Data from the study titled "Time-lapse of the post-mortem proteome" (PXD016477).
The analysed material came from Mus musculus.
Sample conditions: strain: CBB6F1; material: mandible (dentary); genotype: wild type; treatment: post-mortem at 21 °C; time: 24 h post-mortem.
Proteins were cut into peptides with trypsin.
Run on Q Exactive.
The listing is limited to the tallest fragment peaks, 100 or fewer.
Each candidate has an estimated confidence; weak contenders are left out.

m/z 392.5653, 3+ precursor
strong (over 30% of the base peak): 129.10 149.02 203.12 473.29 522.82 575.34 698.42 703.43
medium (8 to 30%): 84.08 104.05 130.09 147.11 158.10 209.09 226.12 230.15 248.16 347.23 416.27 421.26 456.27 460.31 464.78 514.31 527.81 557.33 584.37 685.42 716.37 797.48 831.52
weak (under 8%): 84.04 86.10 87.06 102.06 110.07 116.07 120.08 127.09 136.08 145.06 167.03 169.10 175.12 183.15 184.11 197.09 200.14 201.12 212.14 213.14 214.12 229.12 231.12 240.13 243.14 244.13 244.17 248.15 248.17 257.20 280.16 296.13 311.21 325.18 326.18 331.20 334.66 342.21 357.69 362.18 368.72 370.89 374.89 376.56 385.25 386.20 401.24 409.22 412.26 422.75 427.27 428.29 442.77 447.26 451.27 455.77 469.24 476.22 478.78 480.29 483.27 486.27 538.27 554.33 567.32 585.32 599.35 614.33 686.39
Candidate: MVNKKDIVTK
Reliability: firm
Modifications: none; Chemical formula: C51H94N14O15S; Theoretical neutral mass: 1174.6744 Da; Precursor error: -0.3 ppm; Matched intensity: 61%; Bond coverage: 9 of 9; From protein: Periostin (Postn, Q62009); Position in protein: 347-356
Fragment ions: 147.11 is y1; 248.16 is y2; 347.23 is y3; 460.31 is y4; 575.34 is y5; 703.43 is y6; 831.52 is y7; 416.27 is y7^2; 473.29 is y8^2; 522.82 is y9^2; 231.12 is b2; 716.37 is b6; 129.10 is y1-H2O; 130.09 is y1-NH3; 230.15 is y2-H2O; 116.07 is y2-NH3^2; 557.33 is y5-H2O; 685.42 is y6-H2O; 514.31 is y9-NH3^2; 203.12 is a2; 201.12 is int VT; 214.12 is int VN; 229.12 is int DI; 243.14 is int NK; 244.13 is int KD; 257.20 is int KK; 342.21 is int VNK; 486.27 is int NKKD; 84.08 is imm K-NH3; 86.10 is imm L/I; 87.06 is imm N; 104.05 is imm M